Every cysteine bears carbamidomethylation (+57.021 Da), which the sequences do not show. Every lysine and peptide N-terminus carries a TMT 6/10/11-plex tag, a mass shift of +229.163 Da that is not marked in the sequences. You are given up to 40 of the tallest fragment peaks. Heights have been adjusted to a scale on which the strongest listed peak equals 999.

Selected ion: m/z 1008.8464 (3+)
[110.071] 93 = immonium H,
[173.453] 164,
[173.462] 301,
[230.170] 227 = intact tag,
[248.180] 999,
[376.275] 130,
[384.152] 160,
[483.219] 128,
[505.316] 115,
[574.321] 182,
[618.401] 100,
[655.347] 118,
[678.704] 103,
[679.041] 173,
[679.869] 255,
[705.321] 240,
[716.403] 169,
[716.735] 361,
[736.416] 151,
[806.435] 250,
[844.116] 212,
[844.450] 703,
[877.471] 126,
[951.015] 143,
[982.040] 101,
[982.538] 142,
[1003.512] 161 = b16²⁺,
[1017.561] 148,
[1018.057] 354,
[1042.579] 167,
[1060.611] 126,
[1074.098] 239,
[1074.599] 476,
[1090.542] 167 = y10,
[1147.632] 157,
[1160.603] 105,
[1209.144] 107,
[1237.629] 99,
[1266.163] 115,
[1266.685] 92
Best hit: DLVHTEGQLQNEEIVAHDGSATYLR
Reliability: possible
Competing matches: QIASEPQDEHVDYVESYSVIEK isolated at M+1 (unlikely)
More than one peptide fits the precursor and some of the fragments.
Precursor neutral mass: 3023.517 Da

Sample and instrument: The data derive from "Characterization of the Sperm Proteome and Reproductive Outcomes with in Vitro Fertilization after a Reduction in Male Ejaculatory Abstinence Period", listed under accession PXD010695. Source species: Homo sapiens. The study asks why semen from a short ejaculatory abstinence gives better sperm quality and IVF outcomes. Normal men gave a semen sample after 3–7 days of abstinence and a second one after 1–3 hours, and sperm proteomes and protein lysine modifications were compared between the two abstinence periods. Protease: trypsin. The fragmentation method was HCD, and the measurements were made on Orbitrap Fusion.